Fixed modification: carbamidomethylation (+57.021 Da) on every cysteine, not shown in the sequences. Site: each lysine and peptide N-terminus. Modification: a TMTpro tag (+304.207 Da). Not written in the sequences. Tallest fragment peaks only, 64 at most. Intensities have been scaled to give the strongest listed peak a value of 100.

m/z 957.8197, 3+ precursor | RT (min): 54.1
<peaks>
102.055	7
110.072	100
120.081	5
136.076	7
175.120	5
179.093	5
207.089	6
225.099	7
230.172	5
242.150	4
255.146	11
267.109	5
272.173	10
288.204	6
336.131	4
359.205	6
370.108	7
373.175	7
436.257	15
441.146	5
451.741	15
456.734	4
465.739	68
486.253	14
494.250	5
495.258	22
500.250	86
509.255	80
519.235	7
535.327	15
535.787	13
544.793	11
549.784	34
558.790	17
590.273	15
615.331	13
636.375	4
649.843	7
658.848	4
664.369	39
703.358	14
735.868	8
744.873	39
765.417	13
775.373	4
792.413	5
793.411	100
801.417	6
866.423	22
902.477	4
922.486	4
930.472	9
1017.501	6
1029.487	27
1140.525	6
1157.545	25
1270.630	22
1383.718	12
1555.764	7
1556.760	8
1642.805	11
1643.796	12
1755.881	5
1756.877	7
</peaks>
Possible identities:
- MVEEHSVLSGDILQYYLACSPR (99%)
Modifications: only the fixed ones; Calculated mass: 2870.4267 Da; Mass error: +3.7 ppm; Protein match: Protein tweety homolog 3 (Ttyh3, Q6P5F7); Location: 281-302; Protein's organism: Mus musculus; Neutral mass: 2870.437 Da; Order not shown by the fragments: G10-D11
Identified fragments: y1 +R at 175.120, y2 +P at 272.173, y3 +S at 359.205, y4 +C at 519.235, y5 +A at 590.273, y6 +L at 703.358, y7 +Y at 866.423, y8 +Y at 1029.487, y9 +Q at 1157.545, y10 +L at 1270.630, y11 +I at 1383.718, y13 +GD at 1555.764, y14 +S at 1642.805, y15 +L at 1755.881, b1 +M at 436.257, b2 +V at 535.327, b3 +E at 664.369, b4 +E at 793.411, b5 +H at 930.472, b5²⁺ at 465.739, b6 +S at 1017.501, b6²⁺ at 509.255, b7²⁺ +V at 558.790, b8²⁺ +L at 615.331, b9²⁺ +S at 658.848, b11²⁺ +GD at 744.873, b12²⁺ +I at 801.417, y2-NH3 at 255.146, y9-NH3 at 1140.525, b5-H2O²⁺ at 456.734, b6-H2O²⁺ at 500.250, b7-H2O²⁺ at 549.784, b9-H2O²⁺ at 649.843, b11-H2O²⁺ at 735.868, b12-H2O²⁺ at 792.413, a3 at 636.375, a4 at 765.417, a5 at 902.477, internal-HS-H2O at 207.089, internal-HS at 225.099, internal-LQ at 242.150, internal-EH at 267.109, internal-LSGD at 373.175, imm. E at 102.055, imm. H at 110.072, imm. Y at 136.076, y13 13C at 1556.760, y14 13C at 1643.796, y15 13C at 1756.877

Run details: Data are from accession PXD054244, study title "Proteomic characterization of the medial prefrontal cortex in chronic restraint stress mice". The sample analysed here came from Mus musculus. The sample: material: medial prefrontal cortex. Enzyme: trypsin. What were the spectra measured on? Orbitrap Fusion Lumos.